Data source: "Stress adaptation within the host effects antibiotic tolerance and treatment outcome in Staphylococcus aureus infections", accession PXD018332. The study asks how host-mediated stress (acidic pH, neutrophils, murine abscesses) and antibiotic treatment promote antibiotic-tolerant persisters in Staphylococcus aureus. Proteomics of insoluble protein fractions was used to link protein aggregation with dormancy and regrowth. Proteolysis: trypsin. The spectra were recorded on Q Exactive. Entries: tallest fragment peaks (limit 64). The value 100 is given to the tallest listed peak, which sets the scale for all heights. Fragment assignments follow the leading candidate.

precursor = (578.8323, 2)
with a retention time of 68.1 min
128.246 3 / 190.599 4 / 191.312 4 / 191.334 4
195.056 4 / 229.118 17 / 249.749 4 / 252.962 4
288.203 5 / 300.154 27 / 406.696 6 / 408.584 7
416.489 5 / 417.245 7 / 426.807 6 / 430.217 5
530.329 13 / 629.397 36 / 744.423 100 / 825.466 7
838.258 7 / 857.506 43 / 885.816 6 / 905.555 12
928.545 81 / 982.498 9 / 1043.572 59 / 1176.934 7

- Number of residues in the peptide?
  10 residues in total.

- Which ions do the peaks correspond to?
  b2 = 229.118, y2 = 288.203, b3 = 300.154, y3 = 417.245, y4 = 530.329, y5 = 629.397, y6 = 744.423, y7 = 857.506, y8 = 928.545, y9 = 1043.572

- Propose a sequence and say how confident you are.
  1) IDAIDVLELR | high, 99%

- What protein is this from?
  3-dehydroquinate dehydratase (aroD, P63586), residues 28 to 37.

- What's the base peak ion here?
  m/z 744.423 = y6; the last 6 residues (DVLELR), charge 1+.